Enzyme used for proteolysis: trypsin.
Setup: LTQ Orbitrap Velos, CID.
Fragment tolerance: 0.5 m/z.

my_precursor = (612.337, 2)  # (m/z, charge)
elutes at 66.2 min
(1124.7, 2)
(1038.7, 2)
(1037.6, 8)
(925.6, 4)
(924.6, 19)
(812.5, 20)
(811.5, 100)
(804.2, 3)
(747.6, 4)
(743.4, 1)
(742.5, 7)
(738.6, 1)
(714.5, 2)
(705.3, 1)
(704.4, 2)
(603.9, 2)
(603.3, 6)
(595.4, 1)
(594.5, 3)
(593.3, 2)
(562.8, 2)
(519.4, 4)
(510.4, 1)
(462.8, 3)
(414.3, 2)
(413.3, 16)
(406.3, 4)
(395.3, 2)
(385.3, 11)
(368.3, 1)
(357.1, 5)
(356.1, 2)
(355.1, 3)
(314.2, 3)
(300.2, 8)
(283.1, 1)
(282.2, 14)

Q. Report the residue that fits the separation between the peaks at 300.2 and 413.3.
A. Here the gap is 113.1, a match for leucine or isoleucine (L/I) with its residue mass of 113.1.

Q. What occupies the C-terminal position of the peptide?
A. Lysine, K.

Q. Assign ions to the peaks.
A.
- 314.2: y5 2+
- 811.5: y7
- 406.3: y7 2+
- 924.6: y8
- 462.8: y8 2+
- 1037.6: y9
- 519.4: y9 2+
- 300.2: b3
- 413.3: b4
- 510.4: b5
- 282.2: b3-H2O
- 395.3: b4-H2O
- 385.3: a4
- 603.3: parent-H2O 2+
- 414.3: b4 iso1
- 812.5: y7 iso1
- 925.6: y8 iso1
- 1038.7: y9 iso1

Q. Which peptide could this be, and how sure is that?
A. VSILPSFFGEK, 0.99

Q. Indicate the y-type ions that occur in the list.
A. y5, y7, y8 and y9.

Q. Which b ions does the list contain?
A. b3, b4 and b5.

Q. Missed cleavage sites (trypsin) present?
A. Missed sites: 0.